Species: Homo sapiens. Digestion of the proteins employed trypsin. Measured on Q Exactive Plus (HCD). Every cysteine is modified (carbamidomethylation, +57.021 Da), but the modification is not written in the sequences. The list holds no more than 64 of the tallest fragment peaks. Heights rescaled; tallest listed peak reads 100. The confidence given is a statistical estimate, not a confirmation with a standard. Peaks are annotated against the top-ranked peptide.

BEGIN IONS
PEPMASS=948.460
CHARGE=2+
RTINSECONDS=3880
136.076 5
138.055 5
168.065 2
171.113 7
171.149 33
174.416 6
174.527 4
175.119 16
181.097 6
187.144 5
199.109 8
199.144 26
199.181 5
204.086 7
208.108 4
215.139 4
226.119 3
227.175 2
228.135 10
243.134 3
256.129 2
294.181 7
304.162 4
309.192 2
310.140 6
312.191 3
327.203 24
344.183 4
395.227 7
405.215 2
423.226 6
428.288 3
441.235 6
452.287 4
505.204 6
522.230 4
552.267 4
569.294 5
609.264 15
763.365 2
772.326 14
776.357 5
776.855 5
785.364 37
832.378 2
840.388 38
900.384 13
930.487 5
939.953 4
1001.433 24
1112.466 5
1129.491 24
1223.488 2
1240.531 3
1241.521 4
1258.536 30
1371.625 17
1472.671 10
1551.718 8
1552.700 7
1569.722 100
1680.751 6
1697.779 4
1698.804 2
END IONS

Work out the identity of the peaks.
y1 175.119, y2 304.162, y3 522.230, y4 609.264, y5 772.326, y6 900.384, y7 1001.433, y8 1129.491, y9 1258.536, y10 1371.625, y11 1472.671, y12 1569.722, y12(2+) 785.364, y13 1697.779, b2 199.144, b3 327.203, y3-NH3 505.204, y8-NH3 1112.466, y9-H2O 1240.531, y12-H2O 1551.718, y12-NH3 1552.700, y12-H2O(2+) 776.357, y12-NH3(2+) 776.855, y13-NH3 1680.751, y13-H2O(2+) 840.388, b3-H2O 309.192, a2 171.149, precursor-NH3(2+) 939.953, int PT-CO 171.113, int PT-H2O 181.097, int TL-CO 187.144, int PT 199.109, int TL 215.139, int QP 226.119, int VQ 228.135, int LE 243.134, int PTL-H2O 294.181, int PTL 312.191, int TLE 344.183, int PTLE 441.235, int PTLEQ 569.294, imm(Y) 136.076

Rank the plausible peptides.
VVQPTLEQTQYSW(diox)ER
Certainty: high
Other contenders: -

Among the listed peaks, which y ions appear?
y1, y2, y3, y4, y5, y6, y7, y8, y9, y10, y11, y12 and y13.